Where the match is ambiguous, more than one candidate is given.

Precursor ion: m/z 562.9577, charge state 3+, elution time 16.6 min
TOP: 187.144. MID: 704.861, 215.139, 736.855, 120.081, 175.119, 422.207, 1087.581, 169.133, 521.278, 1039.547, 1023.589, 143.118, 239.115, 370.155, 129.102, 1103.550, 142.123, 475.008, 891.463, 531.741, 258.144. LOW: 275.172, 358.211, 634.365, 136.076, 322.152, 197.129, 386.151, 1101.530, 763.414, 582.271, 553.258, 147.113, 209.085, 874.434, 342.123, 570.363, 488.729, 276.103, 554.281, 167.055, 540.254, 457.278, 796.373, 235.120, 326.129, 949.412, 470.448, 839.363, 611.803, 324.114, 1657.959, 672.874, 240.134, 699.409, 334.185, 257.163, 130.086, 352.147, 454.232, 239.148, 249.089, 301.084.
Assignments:
y1 147.113
y2 275.172
y3 422.207
y4 521.278
y5 634.365
y6 763.414
y7 891.463
y9 1087.581
y12 2+ 736.855
b2 215.139
y1-H2O 129.102
y1-NH3 130.086
y2-H2O 257.163
y2-NH3 258.144
y3-CH4SO 358.211
y4-CH4SO 457.278
y5-CH4SO 570.363
y6-CH4SO 699.409
y7-NH3 874.434
y9-CH4SO 1023.589
b2-H2O 197.129
b5-H2O 582.271
a2 187.144
a3 334.185
HP internal 235.120
TH internal 239.115
M(+15.99)T internal 249.089
M(+15.99)Q internal 276.103
M(+15.99)TH internal 386.151
PVQE internal 454.232
Potential peptides:
  TIM(+15.99)THPVQELVM(+15.99)QK | near certain
Mods: oxidation on M3 and oxidation on M12
Calculated monoisotopic mass: 1685.8481 Da
Mass error: +1.9 ppm
Explained intensity: 63%
Bond coverage: 9 of 13
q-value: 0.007
From protein: Big-1 domain-containing protein (BIY37_00310, A0A1V6M3I7)
Residues: 46-59

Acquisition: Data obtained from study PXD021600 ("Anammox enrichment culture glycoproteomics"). The study's record names Candidatus Kuenenia stuttgartensis and Candidatus Brocadia sapporoensis. Experimental condition: material: enrichment culture biomass. Proteolysis was carried out with trypsin. The spectra come from Q Exactive, and fragmentation was by HCD.